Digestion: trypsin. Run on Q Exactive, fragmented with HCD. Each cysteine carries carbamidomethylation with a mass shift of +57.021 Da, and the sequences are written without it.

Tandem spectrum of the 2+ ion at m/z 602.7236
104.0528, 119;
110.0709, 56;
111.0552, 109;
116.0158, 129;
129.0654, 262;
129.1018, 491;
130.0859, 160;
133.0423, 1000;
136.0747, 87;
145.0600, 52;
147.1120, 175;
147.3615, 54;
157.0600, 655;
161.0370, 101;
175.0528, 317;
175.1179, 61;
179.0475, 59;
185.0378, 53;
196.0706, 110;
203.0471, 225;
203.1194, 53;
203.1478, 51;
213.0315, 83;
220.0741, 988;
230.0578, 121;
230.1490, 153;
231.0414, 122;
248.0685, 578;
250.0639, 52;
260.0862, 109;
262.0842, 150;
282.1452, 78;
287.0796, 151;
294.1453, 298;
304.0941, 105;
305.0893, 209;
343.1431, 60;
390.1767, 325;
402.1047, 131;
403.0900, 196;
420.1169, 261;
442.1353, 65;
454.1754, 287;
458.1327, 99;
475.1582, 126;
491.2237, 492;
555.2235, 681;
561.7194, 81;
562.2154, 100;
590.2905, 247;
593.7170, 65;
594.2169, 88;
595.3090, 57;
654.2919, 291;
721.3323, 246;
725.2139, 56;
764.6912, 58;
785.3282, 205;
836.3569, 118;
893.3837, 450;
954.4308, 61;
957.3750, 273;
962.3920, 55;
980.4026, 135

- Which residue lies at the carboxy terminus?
  K, lysine.

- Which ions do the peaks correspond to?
  * 147.1120 = y1 +K
* 294.1453 = y2 +M(+15.99)
* 454.1754 = y3 +C
* 555.2235 = y4 +T
* 654.2919 = y5 +V
* 785.3282 = y6 +M
* 957.3750 = y8 +GD
* 248.0685 = b2 +CS
* 305.0893 = b3 +G
* 420.1169 = b4 +D
* 129.1018 = y1-H2O
* 130.0859 = y1-NH3
* 230.1490 = y2-CH4SO
* 390.1767 = y3-CH4SO
* 491.2237 = y4-CH4SO
* 590.2905 = y5-CH4SO
* 721.3323 = y6-CH4SO
* 836.3569 = y7-CH4SO
* 893.3837 = y8-CH4SO
* 230.0578 = b2-H2O
* 287.0796 = b3-H2O
* 402.1047 = b4-H2O
* 133.0423 = a1
* 220.0741 = a2
* 593.7170 = precursor-H2O^2
* 145.0600 = SG internal
* 260.0862 = SGD internal
* 262.0842 = TC internal
* 304.0941 = GDM internal
* 104.0528 = M immonium
* 594.2169 = precursor-H2O^2 M+1

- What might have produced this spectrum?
  CSGDMVTCM(+15.99)K - high, 99%

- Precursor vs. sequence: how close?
  The calculated value is m/z 602.7269, and the resulting error is -5.5 ppm.